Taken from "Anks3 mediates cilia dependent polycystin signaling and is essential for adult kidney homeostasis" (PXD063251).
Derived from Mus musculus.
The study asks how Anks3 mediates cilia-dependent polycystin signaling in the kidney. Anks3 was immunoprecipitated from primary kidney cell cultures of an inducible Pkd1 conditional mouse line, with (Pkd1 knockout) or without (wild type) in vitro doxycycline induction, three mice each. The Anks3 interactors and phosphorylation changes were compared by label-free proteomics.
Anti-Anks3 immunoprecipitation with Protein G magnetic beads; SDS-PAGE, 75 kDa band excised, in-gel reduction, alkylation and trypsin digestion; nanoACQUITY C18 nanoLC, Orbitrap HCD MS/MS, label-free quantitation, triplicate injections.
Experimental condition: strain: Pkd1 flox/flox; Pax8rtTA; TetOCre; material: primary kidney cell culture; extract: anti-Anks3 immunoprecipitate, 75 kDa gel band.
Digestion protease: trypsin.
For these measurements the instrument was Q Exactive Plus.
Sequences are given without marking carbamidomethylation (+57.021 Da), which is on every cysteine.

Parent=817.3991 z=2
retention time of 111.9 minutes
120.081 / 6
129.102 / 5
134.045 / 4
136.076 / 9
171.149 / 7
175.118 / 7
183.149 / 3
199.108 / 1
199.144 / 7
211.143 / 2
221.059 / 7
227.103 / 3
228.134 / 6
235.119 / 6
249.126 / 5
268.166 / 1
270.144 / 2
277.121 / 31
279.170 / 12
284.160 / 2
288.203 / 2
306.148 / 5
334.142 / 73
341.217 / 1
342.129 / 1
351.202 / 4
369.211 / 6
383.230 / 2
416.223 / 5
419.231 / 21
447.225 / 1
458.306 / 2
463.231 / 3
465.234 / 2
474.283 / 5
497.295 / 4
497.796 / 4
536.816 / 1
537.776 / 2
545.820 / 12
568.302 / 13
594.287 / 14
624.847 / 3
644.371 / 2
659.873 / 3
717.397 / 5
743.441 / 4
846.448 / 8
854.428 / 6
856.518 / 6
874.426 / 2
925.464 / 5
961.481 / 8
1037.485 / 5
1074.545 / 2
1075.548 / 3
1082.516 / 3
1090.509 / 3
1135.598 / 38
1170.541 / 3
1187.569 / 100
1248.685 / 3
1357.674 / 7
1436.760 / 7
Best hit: IM(diox)GIPEDEQMGLLR
Match probability: 0.85
Elemental formula: C68H116N18O24S2
Precursor mass error: -0.9 ppm
Matched intensity: 58%
Bonds covered: 9 of 13
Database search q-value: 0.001
From protein: Myosin-9 (Myh9, Q8VDD5)
Location: 328-341
Species: Mus musculus
Neutral mass: 1632.784 Da
Order taken from the database: I1-M2, E8-M10, G11-L12
Annotation: 1187.569: y10 | 334.142: b3 | 277.121: b2 | 419.231: a4 | 594.287: y10 2+ | 846.448: y7 | 961.481: y8 | 175.118: y1 | 1357.674: y12 | 221.059: internal M(diox)G | 249.126: a2 | 306.148: a3 | 227.103: internal PE | 1170.541: y10-NH3 | 183.149: internal IP-CO | 1090.509: y9 | 211.143: internal IP | 288.203: y2 | 458.306: y4 | 199.108: internal PE-CO | 268.166: internal GIP | 447.225: b4 | 342.129: internal PED